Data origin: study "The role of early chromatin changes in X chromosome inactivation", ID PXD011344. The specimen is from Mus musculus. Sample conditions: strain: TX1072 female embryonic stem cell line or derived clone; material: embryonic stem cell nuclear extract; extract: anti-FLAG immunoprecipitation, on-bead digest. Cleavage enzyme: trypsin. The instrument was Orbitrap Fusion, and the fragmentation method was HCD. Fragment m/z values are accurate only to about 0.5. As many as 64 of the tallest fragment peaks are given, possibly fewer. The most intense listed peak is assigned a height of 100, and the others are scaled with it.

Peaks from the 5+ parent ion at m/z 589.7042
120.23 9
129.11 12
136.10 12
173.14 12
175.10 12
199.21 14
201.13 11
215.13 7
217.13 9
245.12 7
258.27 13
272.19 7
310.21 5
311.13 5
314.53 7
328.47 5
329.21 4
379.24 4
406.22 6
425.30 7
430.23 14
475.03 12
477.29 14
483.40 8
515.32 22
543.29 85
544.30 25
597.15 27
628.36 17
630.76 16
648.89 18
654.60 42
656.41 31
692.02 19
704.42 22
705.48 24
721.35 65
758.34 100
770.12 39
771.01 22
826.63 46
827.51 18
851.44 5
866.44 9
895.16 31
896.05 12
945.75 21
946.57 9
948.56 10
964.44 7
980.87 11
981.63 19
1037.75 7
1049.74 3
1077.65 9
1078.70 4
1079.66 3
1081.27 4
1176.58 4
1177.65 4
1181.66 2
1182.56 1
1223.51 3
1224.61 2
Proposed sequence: ARDSLIQSLATHLELDGFERGPFSER (prob. 0.99)
Chemical formula: C128H202N38O42
Intensity explained: 53%
Bonds covered: 12 of 25
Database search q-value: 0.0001
From protein: DNA repair protein RAD50 (Rad50, P70388)
Protein positions: 366-391
Annotated peaks: y1 175.10; y10 1181.66; y12^2 705.48; y13^2 770.12; y14^2 826.63; y15^2 895.16; y15^3 597.15; y16^2 945.75; y16^3 630.76; y17^2 980.87; y17^3 654.60; y19^2 1081.27; y19^3 721.35; b4 430.23; b5 543.29; b5^2 272.19; b6 656.41; a5 515.32; a6 628.36; imm. F 120.23; b5 iso1 544.30; y10 iso1 1182.56